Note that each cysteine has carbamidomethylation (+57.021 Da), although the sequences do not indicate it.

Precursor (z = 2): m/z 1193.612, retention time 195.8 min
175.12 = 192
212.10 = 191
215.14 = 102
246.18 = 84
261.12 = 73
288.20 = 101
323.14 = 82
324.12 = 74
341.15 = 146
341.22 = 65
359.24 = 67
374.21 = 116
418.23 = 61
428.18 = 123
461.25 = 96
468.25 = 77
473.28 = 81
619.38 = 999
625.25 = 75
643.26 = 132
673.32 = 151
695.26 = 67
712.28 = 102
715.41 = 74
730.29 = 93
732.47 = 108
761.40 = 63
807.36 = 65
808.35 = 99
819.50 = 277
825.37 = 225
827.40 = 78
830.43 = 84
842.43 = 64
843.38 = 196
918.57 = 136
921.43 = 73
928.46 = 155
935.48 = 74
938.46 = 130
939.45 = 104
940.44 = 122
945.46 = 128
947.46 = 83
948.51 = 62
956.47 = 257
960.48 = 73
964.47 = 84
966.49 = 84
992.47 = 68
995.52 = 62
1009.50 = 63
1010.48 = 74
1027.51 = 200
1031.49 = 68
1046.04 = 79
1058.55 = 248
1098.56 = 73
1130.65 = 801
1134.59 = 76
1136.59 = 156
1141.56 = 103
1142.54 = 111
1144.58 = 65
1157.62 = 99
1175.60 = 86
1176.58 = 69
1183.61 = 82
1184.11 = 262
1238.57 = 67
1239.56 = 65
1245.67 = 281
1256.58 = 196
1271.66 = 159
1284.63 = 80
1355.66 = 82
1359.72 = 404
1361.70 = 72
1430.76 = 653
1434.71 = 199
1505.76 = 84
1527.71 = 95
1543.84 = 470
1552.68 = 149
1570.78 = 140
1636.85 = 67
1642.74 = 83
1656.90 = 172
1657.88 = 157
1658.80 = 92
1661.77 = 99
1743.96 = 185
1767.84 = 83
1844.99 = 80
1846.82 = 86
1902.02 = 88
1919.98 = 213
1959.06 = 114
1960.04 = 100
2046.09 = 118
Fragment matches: b(2) 212.10; y(2) 246.18; int. PY 261.12; b(3)-H2O 323.14; b(3)-NH3 324.12; b(3) 341.15; int. LPY 374.21; b(4) 428.18; int. PYLV 473.28; y(5) 619.38; b(7)-H2O 625.25; b(7) 643.26; b(8)-H2O 712.28; b(8) 730.29; y(6) 732.47; y(7) 819.50; b(9)-H2O 825.37; b(9) 843.38; y(8) 918.57; b(10)-H2O 938.46; b(10)-NH3 939.45; b(10) 956.47; b(11)-H2O 1009.50; b(11)-NH3 1010.48; b(11) 1027.51; y(10) 1130.65; y(22)(2+) 1136.59; b(12) 1141.56; b(13)-H2O 1238.57; b(13)-NH3 1239.56; y(11) 1245.67; b(13) 1256.58; y(12) 1359.72; y(13) 1430.76; y(14) 1543.84; y(16) 1743.96; b(18) 1767.84; y(17) 1844.99; y(18) 1902.02; y(19) 1959.06; y(20) 2046.09
Possible peptides:
#1 NPESGGTSLLANDPDVSLPYLVK | 0.99
PTMs: none
Formula: C105H168N26O37
Calculated monoisotopic mass: 2385.2064 Da
Explained intensity: 57%
Cleavages seen: 18 of 22
Observed mass: 2385.209 Da

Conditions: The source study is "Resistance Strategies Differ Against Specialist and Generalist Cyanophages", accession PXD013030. Recorded for this sample: organism: Synechococcus; treatment: cyanophage infection. The enzyme used for digestion was trypsin. Peptides were fragmented with HCD and the spectra were recorded on Q Exactive.